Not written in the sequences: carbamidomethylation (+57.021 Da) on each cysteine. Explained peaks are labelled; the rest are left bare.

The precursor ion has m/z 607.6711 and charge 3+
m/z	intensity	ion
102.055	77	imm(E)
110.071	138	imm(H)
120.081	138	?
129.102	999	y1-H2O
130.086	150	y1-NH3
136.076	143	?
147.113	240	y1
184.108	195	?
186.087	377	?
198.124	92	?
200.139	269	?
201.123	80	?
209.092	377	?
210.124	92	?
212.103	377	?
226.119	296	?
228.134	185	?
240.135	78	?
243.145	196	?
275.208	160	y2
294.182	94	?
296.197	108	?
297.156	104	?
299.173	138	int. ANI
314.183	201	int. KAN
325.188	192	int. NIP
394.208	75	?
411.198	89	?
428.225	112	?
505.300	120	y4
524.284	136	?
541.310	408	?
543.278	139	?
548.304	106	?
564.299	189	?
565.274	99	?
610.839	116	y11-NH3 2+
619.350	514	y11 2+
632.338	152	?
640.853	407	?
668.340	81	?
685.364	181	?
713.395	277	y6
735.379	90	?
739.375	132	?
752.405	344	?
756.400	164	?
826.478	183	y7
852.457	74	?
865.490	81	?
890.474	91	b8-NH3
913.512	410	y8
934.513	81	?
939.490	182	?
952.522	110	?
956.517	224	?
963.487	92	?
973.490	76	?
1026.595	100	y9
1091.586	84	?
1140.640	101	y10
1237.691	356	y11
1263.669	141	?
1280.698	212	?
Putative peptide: [+42.0106]-NKANIPNISIAHTEKK as its M+1 isotope
How sure: 0.75
Lower-ranked matches: [+42.0106]-NKAN[+0.9840]IPNISIAHTEKK (0.10)

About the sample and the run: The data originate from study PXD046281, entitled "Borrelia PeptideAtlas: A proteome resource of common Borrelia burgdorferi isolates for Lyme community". Taxonomy: Borreliella burgdorferi. Recorded for this sample: run type: fraction series; strain: B31-5A4; extract: total proteome, high pH reversed-phase fractionation; fraction: fraction 7.